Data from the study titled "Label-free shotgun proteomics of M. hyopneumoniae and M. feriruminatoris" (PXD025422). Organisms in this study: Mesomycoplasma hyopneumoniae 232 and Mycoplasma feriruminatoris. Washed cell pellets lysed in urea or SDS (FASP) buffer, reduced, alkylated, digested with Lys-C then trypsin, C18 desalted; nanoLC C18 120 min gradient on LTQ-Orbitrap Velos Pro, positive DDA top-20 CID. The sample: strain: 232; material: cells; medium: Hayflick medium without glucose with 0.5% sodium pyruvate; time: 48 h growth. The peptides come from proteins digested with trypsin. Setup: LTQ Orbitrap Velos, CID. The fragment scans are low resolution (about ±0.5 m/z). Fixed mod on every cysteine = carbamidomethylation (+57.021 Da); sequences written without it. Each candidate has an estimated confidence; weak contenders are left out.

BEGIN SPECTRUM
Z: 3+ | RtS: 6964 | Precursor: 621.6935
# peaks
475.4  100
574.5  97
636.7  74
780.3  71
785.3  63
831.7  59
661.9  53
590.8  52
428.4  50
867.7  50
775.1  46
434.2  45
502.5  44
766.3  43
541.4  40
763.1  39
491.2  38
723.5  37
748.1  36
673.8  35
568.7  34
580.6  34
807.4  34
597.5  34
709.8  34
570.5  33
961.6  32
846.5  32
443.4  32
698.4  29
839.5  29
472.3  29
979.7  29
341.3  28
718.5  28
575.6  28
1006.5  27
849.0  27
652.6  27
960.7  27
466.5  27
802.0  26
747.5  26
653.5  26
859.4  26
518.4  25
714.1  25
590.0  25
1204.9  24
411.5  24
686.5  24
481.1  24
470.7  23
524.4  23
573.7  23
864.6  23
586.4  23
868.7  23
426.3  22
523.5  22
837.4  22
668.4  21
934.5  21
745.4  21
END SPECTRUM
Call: TAAAIIGSTVFGTVVGLASK, 0.90
Mods: none
Formula: C84H143N21O26
Calculated monoisotopic mass: 1862.0513 Da
Error: +3.9 ppm
Explained intensity: 32%
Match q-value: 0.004
Protein: Uncharacterized protein (mhp493, Q600G2)
Location: 12-31
Neutral mass: 1862.059 Da
Termini: one end was not made by the enzyme
Fragment annotation:
428.4  b5
443.4  b10++
475.4  y5
541.4  b6
574.5  y6
575.6  y6 isotope
590.0  y12++
661.9  y14++
718.5  y15++
723.5  b16++
775.1  y16++
780.3  b17++
831.7  y9
846.5  y18++
859.4  b19++